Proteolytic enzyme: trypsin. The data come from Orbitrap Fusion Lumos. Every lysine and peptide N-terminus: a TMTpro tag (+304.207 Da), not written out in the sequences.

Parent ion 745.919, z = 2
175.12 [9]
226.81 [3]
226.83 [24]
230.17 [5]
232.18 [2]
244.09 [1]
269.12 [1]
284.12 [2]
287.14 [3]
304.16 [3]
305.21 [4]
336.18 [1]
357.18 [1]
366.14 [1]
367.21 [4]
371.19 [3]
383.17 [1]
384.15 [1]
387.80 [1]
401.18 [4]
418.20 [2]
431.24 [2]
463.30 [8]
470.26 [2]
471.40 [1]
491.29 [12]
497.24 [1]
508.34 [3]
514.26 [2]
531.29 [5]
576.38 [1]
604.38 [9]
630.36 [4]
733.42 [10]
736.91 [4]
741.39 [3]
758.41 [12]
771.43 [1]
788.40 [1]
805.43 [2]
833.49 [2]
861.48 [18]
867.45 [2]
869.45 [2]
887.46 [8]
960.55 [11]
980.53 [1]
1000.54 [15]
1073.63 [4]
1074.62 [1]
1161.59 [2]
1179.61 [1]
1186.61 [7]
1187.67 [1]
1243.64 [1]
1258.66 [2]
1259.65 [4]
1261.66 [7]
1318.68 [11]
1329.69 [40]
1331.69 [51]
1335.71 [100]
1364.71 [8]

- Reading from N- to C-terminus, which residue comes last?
  Arginine, written R.

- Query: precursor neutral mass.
  Take the m/z, subtract 1.00728, multiply what remains by 2, and you get 1489.823 Da.

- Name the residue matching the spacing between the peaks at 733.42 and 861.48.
  The observed gap, 128.06, agrees with the residue mass of glutamine (Q), 128.06.

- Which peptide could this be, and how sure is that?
  WLEQVLNER, 99%

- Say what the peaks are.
  y1 (175.12) | y2 (304.16) | y3 (418.20) | y4 (531.29) | y5 (630.36) | y6 (758.41) | y7 (887.46) | y8 (1000.54) | b1 (491.29) | b2 (604.38) | b3 (733.42) | b4 (861.48) | b5 (960.55) | b6 (1073.63) | b7 (1187.67) | y2-NH3 (287.14) | y3-NH3 (401.18) | y4-NH3 (514.26) | y6-NH3 (741.39) | y7-H2O (869.45) | a1 (463.30) | a2 (576.38) | a4 (833.49) | parent-H2O^2 (736.91) | int. EQV (357.18) | int. LEQ (371.19) | int. LEQV (470.26) | tag ion (305.21)

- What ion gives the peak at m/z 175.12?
  m/z 175.12 is labelled y1, which refers to the last residue (R), charge 1+.

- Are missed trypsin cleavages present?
  None.